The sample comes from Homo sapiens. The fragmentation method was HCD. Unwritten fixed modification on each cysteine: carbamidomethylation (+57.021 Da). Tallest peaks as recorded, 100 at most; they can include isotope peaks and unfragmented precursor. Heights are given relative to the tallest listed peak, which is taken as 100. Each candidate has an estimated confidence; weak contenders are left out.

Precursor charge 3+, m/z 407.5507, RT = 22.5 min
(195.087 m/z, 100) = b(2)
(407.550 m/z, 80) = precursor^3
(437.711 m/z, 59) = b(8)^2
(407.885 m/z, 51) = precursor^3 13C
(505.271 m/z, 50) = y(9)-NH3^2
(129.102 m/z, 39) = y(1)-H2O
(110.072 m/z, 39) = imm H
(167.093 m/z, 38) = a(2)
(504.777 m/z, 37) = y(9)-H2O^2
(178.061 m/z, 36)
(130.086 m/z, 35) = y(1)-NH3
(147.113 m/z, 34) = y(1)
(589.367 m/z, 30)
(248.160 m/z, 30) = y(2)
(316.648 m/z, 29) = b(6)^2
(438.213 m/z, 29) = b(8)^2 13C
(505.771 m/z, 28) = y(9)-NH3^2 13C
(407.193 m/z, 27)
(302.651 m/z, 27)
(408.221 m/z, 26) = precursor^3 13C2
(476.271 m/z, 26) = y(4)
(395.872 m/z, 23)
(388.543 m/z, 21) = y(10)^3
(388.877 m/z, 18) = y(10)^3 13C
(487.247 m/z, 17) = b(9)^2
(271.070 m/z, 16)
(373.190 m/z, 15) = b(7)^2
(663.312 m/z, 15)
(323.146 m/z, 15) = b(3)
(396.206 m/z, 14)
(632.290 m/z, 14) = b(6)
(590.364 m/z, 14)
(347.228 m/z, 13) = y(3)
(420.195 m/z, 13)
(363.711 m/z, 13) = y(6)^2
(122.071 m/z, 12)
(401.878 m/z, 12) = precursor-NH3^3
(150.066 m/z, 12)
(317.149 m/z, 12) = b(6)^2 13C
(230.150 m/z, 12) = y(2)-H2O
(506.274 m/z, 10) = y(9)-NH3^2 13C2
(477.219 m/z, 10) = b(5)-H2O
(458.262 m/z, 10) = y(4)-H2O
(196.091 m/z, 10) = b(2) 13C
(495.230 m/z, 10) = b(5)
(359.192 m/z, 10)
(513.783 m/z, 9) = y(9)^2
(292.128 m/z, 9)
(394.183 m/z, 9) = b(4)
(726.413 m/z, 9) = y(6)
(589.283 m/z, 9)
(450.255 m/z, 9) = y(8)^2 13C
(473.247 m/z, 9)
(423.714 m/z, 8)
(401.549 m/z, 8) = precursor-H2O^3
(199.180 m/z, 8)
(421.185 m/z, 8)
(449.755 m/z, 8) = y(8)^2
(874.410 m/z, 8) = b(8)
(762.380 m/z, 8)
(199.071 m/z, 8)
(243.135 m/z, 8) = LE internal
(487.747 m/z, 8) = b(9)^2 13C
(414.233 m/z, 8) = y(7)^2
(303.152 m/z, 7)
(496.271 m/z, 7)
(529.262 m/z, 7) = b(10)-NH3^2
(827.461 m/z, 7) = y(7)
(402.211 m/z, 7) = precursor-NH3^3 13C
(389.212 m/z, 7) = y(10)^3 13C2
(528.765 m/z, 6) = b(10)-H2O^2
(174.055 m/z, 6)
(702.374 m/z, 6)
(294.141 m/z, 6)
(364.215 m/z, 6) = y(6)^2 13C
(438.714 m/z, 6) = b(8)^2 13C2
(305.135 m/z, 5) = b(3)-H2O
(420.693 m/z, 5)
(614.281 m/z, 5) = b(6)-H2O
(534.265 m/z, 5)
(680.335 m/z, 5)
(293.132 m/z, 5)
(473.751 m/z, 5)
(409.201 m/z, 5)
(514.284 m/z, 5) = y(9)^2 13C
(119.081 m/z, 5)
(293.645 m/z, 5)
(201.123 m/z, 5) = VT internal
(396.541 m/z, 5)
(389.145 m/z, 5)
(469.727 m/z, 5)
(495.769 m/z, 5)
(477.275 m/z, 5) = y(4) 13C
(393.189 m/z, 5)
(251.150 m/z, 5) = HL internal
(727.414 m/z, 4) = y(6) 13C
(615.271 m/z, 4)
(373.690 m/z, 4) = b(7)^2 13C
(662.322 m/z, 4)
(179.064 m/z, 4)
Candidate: GHQATHLEVTK
Confidence: near certain, 99%
Modified residues: none | Formula: C52H85N17O17 | Monoisotopic mass: 1219.6309 Da | Mass error: -0.5 ppm | Bond coverage: 10 of 10 | Precursor neutral mass: 1219.630 Da